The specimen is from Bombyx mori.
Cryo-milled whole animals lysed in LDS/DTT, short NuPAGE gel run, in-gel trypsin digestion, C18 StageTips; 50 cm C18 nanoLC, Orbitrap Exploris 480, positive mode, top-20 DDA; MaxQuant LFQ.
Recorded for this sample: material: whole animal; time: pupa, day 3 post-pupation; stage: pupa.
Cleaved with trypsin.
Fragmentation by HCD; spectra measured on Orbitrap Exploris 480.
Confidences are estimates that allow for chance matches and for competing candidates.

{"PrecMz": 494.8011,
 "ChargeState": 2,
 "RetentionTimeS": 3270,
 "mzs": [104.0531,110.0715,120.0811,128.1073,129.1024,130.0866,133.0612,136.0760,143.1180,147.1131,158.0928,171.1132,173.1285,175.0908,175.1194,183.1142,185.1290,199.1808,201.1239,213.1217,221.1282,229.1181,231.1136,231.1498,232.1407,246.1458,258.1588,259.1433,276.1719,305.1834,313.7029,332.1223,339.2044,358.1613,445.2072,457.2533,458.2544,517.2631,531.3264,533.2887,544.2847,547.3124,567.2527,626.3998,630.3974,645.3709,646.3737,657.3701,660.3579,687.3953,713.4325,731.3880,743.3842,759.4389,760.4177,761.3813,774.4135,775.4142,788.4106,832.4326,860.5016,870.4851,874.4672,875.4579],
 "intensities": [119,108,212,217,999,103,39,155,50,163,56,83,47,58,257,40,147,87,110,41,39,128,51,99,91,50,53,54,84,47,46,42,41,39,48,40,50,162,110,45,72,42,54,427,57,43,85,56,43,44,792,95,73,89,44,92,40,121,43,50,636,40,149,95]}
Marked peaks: immonium F 120.0811; y1-NH3 158.0928; y1 175.1194; b2-H2O 258.1588; b2-NH3 259.1433; b2 276.1719; y5++ 313.7029; int PIQ 339.2044; y5 626.3998; y6 713.4325; y7 860.5016
Shortlist: {"KFSPIQLR": 0.95}
Modified residues: none; Elemental formula: C46H77N13O11; Mass error: +1.1 ppm; Share of listed intensity explained: 35%; Stretches of unproven order: P4-L7